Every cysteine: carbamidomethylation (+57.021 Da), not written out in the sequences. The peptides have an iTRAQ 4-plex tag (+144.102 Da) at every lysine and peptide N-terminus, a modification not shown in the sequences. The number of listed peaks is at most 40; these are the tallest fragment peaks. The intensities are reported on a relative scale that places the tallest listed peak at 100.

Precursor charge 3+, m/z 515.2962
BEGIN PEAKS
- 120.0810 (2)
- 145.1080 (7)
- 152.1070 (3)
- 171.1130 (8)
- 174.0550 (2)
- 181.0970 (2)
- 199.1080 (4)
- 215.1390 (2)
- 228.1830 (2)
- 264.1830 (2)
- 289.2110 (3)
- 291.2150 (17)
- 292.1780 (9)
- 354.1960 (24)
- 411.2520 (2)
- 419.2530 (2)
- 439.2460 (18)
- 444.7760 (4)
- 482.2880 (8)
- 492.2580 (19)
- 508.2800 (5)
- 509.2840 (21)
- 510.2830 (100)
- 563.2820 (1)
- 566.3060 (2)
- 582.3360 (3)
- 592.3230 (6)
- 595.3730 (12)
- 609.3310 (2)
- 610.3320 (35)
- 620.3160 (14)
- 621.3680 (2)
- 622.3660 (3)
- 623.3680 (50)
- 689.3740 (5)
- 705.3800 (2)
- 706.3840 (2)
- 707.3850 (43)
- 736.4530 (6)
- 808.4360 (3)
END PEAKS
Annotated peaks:
| m/z | ion |
|---|---|
| 291.22 | y1 +K |
| 509.28 | y2 +W[Dioxidation] |
| 610.33 | y3 +T |
| 707.39 | y4 +P |
| 354.20 | y4^2+ |
| 808.44 | y5 +T |
| 292.18 | b1 +F |
| 439.25 | b2 +F |
| 510.28 | b3 +A |
| 623.37 | b4 +L |
| 736.45 | b5 +L |
| 492.26 | y2-17 |
| 592.32 | y3-18 |
| 689.37 | y4-18 |
| 264.18 | a1 |
| 411.25 | a2 |
| 482.29 | a3 |
| 595.37 | a4 |
| 171.11 | TP-28 internal |
| 181.10 | TP-18 internal |
| 199.11 | TP internal |
| 215.14 | LT internal |
| 120.08 | Imm-F |
| 145.11 | tag ion |
Putative peptide: FFALLTPTW[Dioxidation]K, probable
PTMs: dioxidation on W9
Calculated monoisotopic mass: 1542.8690 Da
Error: -1.4 ppm
Matched intensity: 89%
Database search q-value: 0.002
Protein: Acrosin-binding protein (Acrbp, Q3V140)
Position in protein: 45-54
Protein's organism: Mus musculus

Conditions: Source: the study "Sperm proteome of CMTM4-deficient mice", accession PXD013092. In terms of species, the sample is from Mus musculus. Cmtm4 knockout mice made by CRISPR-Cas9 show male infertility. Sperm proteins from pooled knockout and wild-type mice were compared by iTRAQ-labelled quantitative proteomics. Sample conditions: material: sperm; itraq mix: Cmtm4 knockout and wild type. Protease used: trypsin. Mass spectrometer: Q Exactive.